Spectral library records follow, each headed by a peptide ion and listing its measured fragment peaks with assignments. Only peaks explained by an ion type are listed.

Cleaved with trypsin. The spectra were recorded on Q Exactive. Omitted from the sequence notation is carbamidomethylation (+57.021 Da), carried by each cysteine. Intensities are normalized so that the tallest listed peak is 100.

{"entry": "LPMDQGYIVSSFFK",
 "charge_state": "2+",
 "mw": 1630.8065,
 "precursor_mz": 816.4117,
 "mz": [101.0713, 104.0531, 120.0811, 129.1027, 130.0860, 136.0753, 147.1130, 183.1491, 185.1660, 201.1057, 211.1438, 213.1604, 229.0997, 294.1812, 301.1158, 344.1282, 441.2470, 457.2123, 472.1838, 528.2771, 615.3108, 714.3810, 827.4643, 1047.5417, 1290.6300],
 "rel_int": [7, 27, 100, 46, 10, 9, 36, 34, 7, 37, 32, 8, 15, 37, 9, 55, 15, 8, 14, 11, 49, 18, 16, 16, 13],
 "ion": ["imm. Q", "imm. M", "imm. F", "y1-H2O", "y1-NH3", "imm. Y", "y1", "a2", "int(IV-CO)", "int(PM-CO)", "b2", "int(IV)", "int(PM)", "y2", "int(DQG)", "int(PMD)", "y3", "b4", "int(PMDQ)", "y4", "y5", "y6", "y7", "y9", "y11"]}
ID confidence: very high, 99%

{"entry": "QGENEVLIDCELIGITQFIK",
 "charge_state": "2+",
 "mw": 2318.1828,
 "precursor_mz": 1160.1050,
 "mz": [101.0715, 102.0556, 120.0816, 129.1025, 130.0865, 147.1131, 168.0771, 169.0614, 186.0874, 212.1040, 226.0823, 230.1141, 244.0932, 260.1962, 276.1349, 298.1046, 315.1301, 343.1608, 355.1267, 373.1379, 377.1837, 405.1068, 407.2684, 411.1579, 412.1458, 490.2684, 518.1931, 518.2979, 540.2027, 541.1912, 558.2151, 636.3709, 640.2595, 806.4752, 919.5587, 1549.8148],
 "rel_int": [6, 6, 9, 9, 8, 18, 5, 8, 6, 5, 20, 23, 32, 5, 11, 8, 13, 12, 6, 5, 9, 12, 18, 9, 30, 6, 24, 6, 14, 100, 12, 34, 11, 56, 8, 11],
 "ion": ["a1", "imm. E", "imm. F", "y1-H2O", "y1-NH3", "y1", "b2-H2O", "b2-NH3", "b2", "int(TQ-H2O)", "int(EN-H2O)", "int(TQ)", "int(EN)", "y2", "int(QF)", "b3-NH3", "b3", "int(NEV)", "int(ENE-H2O)", "int(ENE)", "int(TQF)", "int(DCE)", "y3", "b4-H2O", "b4-NH3", "int(ITQF)", "int(IDCE)", "y4-NH3", "b5-H2O", "b5-NH3", "b5", "y5", "b6-NH3", "y7", "y8", "y13"]}
ID confidence: very high, 99%

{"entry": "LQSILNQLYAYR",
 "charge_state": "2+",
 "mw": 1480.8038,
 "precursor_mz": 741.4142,
 "mz": [101.0707, 136.0758, 173.1286, 175.1191, 198.0874, 200.1399, 201.1229, 214.1553, 216.0974, 225.1245, 228.1340, 242.1501, 243.1099, 311.1733, 329.1812, 338.1815, 356.1938, 409.2193, 424.2552, 572.2806, 651.3855, 685.3619, 813.4215, 927.4684, 1040.5559, 1153.6218, 1223.6265, 1240.6688],
 "rel_int": [13, 23, 14, 34, 4, 9, 5, 5, 6, 17, 11, 39, 5, 26, 16, 7, 11, 12, 5, 18, 21, 15, 8, 44, 32, 20, 4, 100],
 "ion": ["imm. Q", "imm. Y", "int(SI-CO)", "y1", "int(QS-H2O)", "int(LN-CO)", "int(SI)", "a2", "int(QS)", "b2-NH3", "int(LN)", "b2", "int(NQ)", "b3-H2O", "b3", "y2", "int(LNQ)", "y3", "b4-H2O", "y4", "b6-H2O", "y5", "y6", "y7", "y8", "y9", "y10-NH3", "y10"]}
ID confidence: very high, 99%

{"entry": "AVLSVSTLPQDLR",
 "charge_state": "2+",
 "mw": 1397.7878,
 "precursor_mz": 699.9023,
 "mz": [101.0707, 143.1180, 158.0924, 159.1130, 171.0770, 171.1131, 173.1282, 175.1188, 185.1647, 187.1079, 189.0871, 201.1239, 213.1600, 226.1187, 244.0926, 271.1753, 282.1816, 284.1965, 288.2032, 300.1912, 339.2035, 341.1442, 353.2186, 357.1754, 371.2281, 403.2289, 452.2908, 454.2286, 611.3156, 628.3414, 741.4264, 842.4716, 911.4886, 912.4742, 929.5072, 1028.5746, 1115.6062, 1228.6996],
 "rel_int": [10, 46, 3, 8, 4, 60, 5, 15, 4, 7, 4, 14, 3, 5, 3, 2, 14, 9, 73, 3, 5, 7, 27, 3, 5, 3, 2, 5, 13, 73, 20, 19, 4, 2, 100, 29, 54, 11],
 "ion": ["imm. Q", "a2", "y1-NH3", "int(SV-CO)", "int(ST-H2O)", "b2", "int(LS-CO)", "y1", "int(VL-CO)", "int(SV)", "int(ST)", "int(LS)", "int(VL)", "int(PQ)", "int(QD)", "y2-NH3", "int(VLS-H2O)", "b3", "y2", "int(VLS)", "int(LPQ)", "int(PQD)", "b4-H2O", "int(QDL)", "b4", "y3", "b5-H2O", "int(LPQD)", "y5-NH3", "y5", "y6", "y7", "y8-H2O", "y8-NH3", "y8", "y9", "y10", "y11"]}
ID confidence: very high, 99%